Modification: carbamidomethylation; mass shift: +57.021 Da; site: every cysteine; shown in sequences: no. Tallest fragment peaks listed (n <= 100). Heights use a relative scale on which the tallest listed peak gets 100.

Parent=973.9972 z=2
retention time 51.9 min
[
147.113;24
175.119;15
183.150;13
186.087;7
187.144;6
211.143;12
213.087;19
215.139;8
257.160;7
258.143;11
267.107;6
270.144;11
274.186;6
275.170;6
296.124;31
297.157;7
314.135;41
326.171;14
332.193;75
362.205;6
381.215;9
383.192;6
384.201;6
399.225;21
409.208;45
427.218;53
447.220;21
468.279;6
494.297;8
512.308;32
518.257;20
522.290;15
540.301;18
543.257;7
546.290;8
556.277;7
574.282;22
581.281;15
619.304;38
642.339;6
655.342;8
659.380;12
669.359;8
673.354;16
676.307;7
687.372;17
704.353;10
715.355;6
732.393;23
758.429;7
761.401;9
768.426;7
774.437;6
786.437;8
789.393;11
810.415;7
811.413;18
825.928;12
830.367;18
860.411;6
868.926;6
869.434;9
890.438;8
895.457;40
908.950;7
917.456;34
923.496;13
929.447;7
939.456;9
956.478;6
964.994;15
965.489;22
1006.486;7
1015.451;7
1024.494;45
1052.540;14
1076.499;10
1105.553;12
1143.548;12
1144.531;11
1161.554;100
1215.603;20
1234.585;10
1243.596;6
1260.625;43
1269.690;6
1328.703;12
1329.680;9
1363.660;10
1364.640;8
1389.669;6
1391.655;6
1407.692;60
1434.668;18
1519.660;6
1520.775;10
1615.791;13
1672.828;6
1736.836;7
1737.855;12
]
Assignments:
  1161.554 y10
  332.193 y3
  1407.692 y12
  427.218 b4
  409.208 b4-H2O
  1024.494 y9
  1260.625 y11
  314.135 int. PDT
  895.457 y8
  619.304 y6
  917.456 y16^2
  512.308 a5
  296.124 int. PDT-H2O
  147.113 y1
  732.393 y7
  965.489 prec-NH3^2
  447.220 y4
  399.225 a4
  518.257 y5
  1215.603 b10
  213.087 int. PD
  811.413 y14^2
  540.301 b5
  687.372 b6
  673.354 int. PDTIFV
  964.994 prec-H2O^2
  522.290 b5-H2O
  581.281 y10^2
  1052.540 b9
  326.171 b3
  1615.791 b14
  923.496 b8
  183.150 a2
  659.380 a6
  211.143 b2
  1143.548 y10-H2O
  1328.703 b11
  258.143 y2-NH3
  1144.531 y10-NH3
  1520.775 y13
  704.353 y12^2
  869.434 y15^2+i
  786.437 b7
  215.139 int. TI
  669.359 b6-H2O
  1006.486 y9-H2O
  908.950 y16-NH3^2
  186.087 int. GQ
  543.257 int. HEYL
  1736.836 y15
  257.160 y2-H2O
  768.426 b7-H2O
  1243.596 y11-NH3
  275.170 y2
  362.205 int. TIF
  267.107 int. HE
  187.144 int. TI-CO
  384.201 int. FVH
  1389.669 y12-H2O
  860.411 y15-NH3^2
  868.926 y15^2
  715.355 y7-NH3
  1672.828 b15
Putative peptide: LPDTIFVHEYLTADGQK
Confidence: very strong
Share of listed intensity explained: 78%; Bond coverage: 16 of 16; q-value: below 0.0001; Species: Frankia alni; Neutral mass: 1945.980 Da; Order not shown by the fragments: none

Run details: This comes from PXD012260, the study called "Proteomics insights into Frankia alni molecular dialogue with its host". The sample is from Frankia alni ACN14a. Experimental condition: strain: ACN14a. For digestion, trypsin was used. Analysis was carried out on Q Exactive.